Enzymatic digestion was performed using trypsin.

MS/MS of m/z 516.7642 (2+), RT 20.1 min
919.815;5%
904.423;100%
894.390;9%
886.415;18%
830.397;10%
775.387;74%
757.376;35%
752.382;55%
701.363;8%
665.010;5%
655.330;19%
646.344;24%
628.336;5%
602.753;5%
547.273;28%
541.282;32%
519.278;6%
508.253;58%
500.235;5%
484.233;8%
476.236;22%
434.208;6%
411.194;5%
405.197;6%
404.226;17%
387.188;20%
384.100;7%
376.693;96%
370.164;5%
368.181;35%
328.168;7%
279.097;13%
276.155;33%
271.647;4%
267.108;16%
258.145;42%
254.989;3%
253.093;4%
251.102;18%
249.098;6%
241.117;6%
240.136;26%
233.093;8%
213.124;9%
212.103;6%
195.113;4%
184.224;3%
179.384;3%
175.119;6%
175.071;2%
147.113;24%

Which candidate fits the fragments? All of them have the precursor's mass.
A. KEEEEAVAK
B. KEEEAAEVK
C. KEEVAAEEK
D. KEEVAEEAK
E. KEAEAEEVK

C, i.e. KEEVAAEEK.

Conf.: 99%
Identified fragments: y8 at 904.423, y7 at 775.387, parent-NH3++ at 508.253, b2 at 258.145, b7 at 757.376, y2 at 276.155, y5 at 547.273, b2-H2O at 240.136, y1 at 147.113, y6 at 646.344, y4 at 476.236, b3 at 387.188, b8 at 886.415, b2-NH3 at 241.117, y3 at 405.197, b6 at 628.336, b3-NH3 at 370.164